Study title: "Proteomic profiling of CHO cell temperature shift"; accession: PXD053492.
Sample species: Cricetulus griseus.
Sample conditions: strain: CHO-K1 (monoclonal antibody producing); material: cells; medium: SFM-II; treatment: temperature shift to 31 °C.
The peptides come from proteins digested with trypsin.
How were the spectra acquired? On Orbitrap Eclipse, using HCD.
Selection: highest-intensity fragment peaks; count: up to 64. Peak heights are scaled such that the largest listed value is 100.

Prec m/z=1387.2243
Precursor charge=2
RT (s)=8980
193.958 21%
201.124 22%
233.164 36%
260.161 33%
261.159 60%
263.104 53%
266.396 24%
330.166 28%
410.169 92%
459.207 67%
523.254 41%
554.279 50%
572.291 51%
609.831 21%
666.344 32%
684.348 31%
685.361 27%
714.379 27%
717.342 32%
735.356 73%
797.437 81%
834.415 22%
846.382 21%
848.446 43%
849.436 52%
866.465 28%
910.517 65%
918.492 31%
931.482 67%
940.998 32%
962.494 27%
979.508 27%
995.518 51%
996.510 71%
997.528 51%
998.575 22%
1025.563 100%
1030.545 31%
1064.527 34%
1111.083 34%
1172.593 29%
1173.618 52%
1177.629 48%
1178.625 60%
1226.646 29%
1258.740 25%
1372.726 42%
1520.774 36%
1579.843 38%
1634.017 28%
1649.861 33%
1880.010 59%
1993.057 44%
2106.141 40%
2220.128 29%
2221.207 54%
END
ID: SLEEIYLFSLPIKESEIIDFFLGA, probability 90%
Molecular formula: C133H201N25O39
Theoretical neutral mass: 2772.4514 Da
Precursor error: -6.2 ppm
Bond coverage: 8 of 23
Neutral mass: 2772.434 Da
Termini: one end was not made by the enzyme
Fragment assignments:
m/z 201.124: b2
m/z 260.161: y3
m/z 330.166: b3
m/z 410.169: internal DFF
m/z 459.207: b4
m/z 523.254: internal IDFF
m/z 554.279: b5-H2O
m/z 572.291: b5
m/z 717.342: b6-H2O
m/z 735.356: b6
m/z 848.446: b7
m/z 866.465: b15-H2O^2
m/z 931.482: b16-NH3^2
m/z 995.518: b8
m/z 1064.527: b9-H2O
m/z 1177.629: b10-H2O
m/z 1178.625: b10-H2O iso1